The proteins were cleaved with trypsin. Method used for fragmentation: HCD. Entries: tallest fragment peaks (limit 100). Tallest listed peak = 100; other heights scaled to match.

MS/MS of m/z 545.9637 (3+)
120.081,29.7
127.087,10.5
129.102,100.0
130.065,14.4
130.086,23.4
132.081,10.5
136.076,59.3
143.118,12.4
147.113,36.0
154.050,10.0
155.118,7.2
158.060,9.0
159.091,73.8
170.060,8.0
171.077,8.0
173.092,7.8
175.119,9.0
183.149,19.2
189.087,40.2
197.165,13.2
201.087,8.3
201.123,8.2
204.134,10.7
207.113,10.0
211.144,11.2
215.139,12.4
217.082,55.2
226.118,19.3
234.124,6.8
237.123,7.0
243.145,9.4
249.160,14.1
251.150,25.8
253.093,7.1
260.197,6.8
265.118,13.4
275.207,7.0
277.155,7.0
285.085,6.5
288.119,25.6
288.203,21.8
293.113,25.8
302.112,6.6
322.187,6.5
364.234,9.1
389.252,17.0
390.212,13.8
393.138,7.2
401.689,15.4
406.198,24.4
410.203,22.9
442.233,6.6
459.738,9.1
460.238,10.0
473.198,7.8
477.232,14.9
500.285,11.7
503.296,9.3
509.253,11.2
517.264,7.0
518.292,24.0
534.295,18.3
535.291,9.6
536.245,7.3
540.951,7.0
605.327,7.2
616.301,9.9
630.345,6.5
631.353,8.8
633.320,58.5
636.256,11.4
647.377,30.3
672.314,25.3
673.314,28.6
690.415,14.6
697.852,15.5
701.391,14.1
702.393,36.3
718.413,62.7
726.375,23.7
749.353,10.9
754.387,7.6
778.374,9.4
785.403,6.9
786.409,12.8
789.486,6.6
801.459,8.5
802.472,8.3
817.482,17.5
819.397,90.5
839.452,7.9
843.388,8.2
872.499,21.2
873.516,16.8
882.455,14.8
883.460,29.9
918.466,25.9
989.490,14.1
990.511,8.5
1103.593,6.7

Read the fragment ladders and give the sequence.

The uncharged mass of the precursor at m/z 545.9637 (3+) is 1634.869 Da.

With water plus a proton (19.018) as the starting point, the y ladder from the C-terminus reads:
y1 147.113: +128.095 = K
y2 275.207: +128.094 = K
y3 389.252: +114.045 = N
y4 518.292: +129.040 = E
y5 633.320: +115.028 = D
y6 819.397: +186.077 = W
y7 918.466: +99.069 = V
Last y ion to MH+: 717.41 = a gap, not read here

b series from the N-terminal end, starting value H+ (1.007):
b? 534.295: +533.288 = a gap, not read here
b? 647.377: +113.082 = L/I
b? 718.413: +71.036 = A
b? 817.482: +99.069 = V

Reading, N- to C-terminus: [533.288 Da]LAVWDENKK (unresolved stretches are given as masses). Mass does not tell L from I, so L stands for either.

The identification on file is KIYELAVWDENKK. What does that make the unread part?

533.288: KIYE, 533.285 by calculation
Whole peptide: calculated 1634.867 Da, measured 1634.869.

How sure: 0.99
Peak labels: 129.102 is y1-H2O; 130.086 is y1-NH3; 136.076 is Y immonium; 147.113 is y1; 159.091 is W immonium; 275.207 is y2; 389.252 is y3; 401.689 is y6-NH3^2; 406.198 is internal-IYE; 410.203 is y6^2; 459.738 is y7^2; 460.238 is y7^2 iso1; 477.232 is internal-YELA; 500.285 is y4-H2O; 517.264 is b4-NH3; 518.292 is y4; 534.295 is b4; 630.345 is b5-NH3; 633.320 is y5; 647.377 is b5; 690.415 is a6; 697.852 is y11^2; 701.391 is b6-NH3; 718.413 is b6; 754.387 is y12^2; 789.486 is a7; 817.482 is b7; 819.397 is y6; 918.466 is y7